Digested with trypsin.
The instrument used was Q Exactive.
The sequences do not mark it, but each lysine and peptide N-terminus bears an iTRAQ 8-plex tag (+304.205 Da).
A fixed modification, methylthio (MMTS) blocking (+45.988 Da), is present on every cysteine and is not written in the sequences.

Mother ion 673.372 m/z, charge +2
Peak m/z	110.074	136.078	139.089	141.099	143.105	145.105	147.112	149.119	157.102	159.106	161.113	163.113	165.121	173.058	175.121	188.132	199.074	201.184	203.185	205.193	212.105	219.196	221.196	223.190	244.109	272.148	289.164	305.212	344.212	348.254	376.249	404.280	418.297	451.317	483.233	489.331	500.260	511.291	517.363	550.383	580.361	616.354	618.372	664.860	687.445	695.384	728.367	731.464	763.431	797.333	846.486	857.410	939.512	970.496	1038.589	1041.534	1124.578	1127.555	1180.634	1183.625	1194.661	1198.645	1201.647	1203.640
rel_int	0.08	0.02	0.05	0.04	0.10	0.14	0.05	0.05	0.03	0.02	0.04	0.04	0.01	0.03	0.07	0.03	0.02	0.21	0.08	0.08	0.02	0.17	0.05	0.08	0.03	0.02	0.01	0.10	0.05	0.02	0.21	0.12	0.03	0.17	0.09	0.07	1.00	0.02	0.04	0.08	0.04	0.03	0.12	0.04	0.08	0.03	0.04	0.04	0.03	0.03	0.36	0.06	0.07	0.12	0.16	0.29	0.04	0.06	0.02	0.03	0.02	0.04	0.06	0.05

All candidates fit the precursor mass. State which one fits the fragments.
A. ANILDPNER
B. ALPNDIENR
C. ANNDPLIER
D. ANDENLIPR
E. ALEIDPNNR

ALEIDPNNR, choice E.

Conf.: 99%
What each peak is: 500.260 = y(4); 846.486 = b(5); 376.249 = b(1); 970.496 = y(8); 618.372 = b(3); 305.212 = intact tag; 483.233 = y(4)-NH3; 175.121 = y(1); 489.331 = b(2); 857.410 = y(7); 664.860 = parent-NH3²⁺; 731.464 = b(4); 728.367 = y(6); 212.105 = internal-PN; 348.254 = a(1); 289.164 = y(2)